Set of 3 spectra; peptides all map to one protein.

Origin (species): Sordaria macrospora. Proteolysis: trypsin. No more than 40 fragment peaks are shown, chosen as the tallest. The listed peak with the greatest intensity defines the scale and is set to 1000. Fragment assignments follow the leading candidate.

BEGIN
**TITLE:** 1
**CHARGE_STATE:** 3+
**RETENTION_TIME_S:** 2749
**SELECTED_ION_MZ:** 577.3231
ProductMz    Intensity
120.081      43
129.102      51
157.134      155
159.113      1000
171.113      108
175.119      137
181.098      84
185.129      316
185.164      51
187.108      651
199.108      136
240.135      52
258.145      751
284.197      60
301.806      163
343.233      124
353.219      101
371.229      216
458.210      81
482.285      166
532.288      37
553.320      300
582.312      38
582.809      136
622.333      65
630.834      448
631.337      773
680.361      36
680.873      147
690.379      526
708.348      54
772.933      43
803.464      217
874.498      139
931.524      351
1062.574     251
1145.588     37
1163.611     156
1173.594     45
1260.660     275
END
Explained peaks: a2 at 159.113; b3 at 258.145; b2 at 187.108; y6 at 690.379; y12^2 at 630.834; y9 at 931.524; int. AL at 185.129; y5 at 553.320; y12 at 1260.660; y7 at 803.464; b4 at 371.229; y4 at 482.285; y11 at 1163.611; int. AL-28 at 157.134; y8 at 874.498; y1 at 175.119; int. PT at 199.108; a4 at 343.233; int. VA at 171.113; b4-18 at 353.219; int. PT-18 at 181.098; int. PTMGA at 458.210; int. VAL at 284.197; b3-18 at 240.135; y11^2 at 582.312
Candidate: SVALVPTMGALHAGHLR
ID confidence: almost certain
Runners-up: none

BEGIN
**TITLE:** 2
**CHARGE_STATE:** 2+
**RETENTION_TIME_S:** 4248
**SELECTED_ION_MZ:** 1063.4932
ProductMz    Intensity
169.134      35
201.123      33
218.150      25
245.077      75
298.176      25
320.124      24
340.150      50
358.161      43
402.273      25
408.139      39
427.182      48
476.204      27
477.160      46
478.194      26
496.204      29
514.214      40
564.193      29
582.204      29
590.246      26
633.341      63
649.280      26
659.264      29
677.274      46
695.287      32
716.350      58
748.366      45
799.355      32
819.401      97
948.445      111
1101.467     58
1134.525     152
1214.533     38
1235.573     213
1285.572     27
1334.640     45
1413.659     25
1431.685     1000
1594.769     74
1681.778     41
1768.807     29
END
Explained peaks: y13 at 1431.685; y11 at 1235.573; y10 at 1134.525; y9 at 948.445; y8 at 819.401; b2 at 245.077; y14 at 1594.769; y6 at 633.341; y13^2 at 716.350; b3-18 at 340.150; b4-18 at 427.182; b6-18 at 677.274; y7 at 748.366; y12 at 1334.640; b3 at 358.161; y15 at 1681.778; b5-18 at 514.214; y2-17 at 201.123; b6 at 695.287; y16 at 1768.807; y2 at 218.150; int. PVT at 298.176; y4 at 402.273
Candidate: EDLSSYPVTWEADC[+57.0215]AALAK
ID confidence: almost certain
Runners-up: none

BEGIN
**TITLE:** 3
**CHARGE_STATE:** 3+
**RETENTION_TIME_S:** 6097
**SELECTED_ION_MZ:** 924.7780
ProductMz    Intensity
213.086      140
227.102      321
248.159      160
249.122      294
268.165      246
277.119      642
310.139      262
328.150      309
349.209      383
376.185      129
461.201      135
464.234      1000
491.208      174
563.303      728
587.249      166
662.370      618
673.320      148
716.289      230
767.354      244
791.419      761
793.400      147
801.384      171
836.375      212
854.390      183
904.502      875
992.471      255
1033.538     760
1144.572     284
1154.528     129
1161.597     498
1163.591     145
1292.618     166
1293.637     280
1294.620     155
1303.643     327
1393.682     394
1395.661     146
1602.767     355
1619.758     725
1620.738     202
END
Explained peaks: y4 at 464.234; y8 at 904.502; y7 at 791.419; y9 at 1033.538; y5 at 563.303; y14 at 1619.758; b2 at 277.119; y6 at 662.370; y10 at 1161.597; y12 at 1393.682; y3 at 349.209; y14-17 at 1602.767; int. PE at 227.102; int. PET at 328.150; a2 at 249.122; y10-17 at 1144.572; int. PET-18 at 310.139; b6 at 767.354; int. PETMQE at 716.289; b7-18 at 836.375; b7 at 854.390; b4 at 491.208; y14-18^2 at 801.384; int. PETMQ at 587.249; y11 at 1292.618; y2 at 248.159; int. DP at 213.086; b3 at 376.185
Candidate: FEVDYLSLADPETMQELEVVDTTK
ID confidence: almost certain
Runners-up: none

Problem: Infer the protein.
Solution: Pantoate--beta-alanine ligase (SMACR_03747, A0A8S8ZKS7).

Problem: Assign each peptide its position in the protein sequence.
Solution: SVALVPTMGALHAGHLR (132-148), EDLSSYPVTWEADCAALAK (175-193), FEVDYLSLADPETMQELEVVDTTK (383-406).

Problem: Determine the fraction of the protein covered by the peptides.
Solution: Out of 447 residues, 60; that is 13%.